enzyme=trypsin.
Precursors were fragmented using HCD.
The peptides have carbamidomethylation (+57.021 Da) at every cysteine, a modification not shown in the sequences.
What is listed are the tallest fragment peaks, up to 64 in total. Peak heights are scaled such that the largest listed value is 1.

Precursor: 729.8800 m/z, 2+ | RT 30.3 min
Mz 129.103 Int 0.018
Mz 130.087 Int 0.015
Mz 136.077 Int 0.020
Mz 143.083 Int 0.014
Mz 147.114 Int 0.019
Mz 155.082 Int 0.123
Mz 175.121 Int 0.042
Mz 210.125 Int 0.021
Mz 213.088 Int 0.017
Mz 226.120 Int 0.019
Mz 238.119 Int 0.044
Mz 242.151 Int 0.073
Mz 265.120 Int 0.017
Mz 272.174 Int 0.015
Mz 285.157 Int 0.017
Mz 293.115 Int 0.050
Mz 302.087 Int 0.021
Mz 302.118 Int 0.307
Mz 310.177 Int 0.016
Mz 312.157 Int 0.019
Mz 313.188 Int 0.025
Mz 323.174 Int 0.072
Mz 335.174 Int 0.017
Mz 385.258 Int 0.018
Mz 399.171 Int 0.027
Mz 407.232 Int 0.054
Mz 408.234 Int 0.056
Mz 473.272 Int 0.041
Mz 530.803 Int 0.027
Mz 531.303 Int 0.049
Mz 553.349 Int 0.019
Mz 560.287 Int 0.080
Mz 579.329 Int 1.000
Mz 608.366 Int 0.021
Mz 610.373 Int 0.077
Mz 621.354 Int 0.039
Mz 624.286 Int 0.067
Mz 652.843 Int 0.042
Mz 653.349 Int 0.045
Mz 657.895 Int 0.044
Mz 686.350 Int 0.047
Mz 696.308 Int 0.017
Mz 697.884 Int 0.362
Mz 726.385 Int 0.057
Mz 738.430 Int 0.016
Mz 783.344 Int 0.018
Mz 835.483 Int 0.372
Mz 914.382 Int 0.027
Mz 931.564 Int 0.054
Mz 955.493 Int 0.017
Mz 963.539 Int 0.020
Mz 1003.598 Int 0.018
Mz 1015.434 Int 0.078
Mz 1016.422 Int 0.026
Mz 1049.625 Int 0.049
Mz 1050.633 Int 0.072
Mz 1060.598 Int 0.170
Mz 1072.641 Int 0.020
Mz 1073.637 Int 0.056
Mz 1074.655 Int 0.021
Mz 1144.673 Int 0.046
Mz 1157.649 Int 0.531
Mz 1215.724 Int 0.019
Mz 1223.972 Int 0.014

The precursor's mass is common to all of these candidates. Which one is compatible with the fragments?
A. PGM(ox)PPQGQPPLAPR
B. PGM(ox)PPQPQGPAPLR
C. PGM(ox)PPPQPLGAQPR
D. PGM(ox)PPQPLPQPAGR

PGM(ox)PPQPQGPAPLR, labeled B. Matched b and y ions stand at 14 for A, 16 for B, 12 for C and 13 for D.

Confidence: highly likely, 90%
Peak assignments:
155.08	b2
175.12	y1
226.12	internal PQ
238.12	b3-64
302.12	b3
323.17	internal PPQ
335.17	b4-64
385.26	y3
399.17	b4
530.80	y10^2
553.35	y5
560.29	b6-64
579.33	y11^2
610.37	y6
624.29	b6
652.84	y12^2
653.35	y12^2 iso1
697.88	prec-64^2
738.43	y7
835.48	y8
963.54	y9
1060.60	y10
1157.65	y11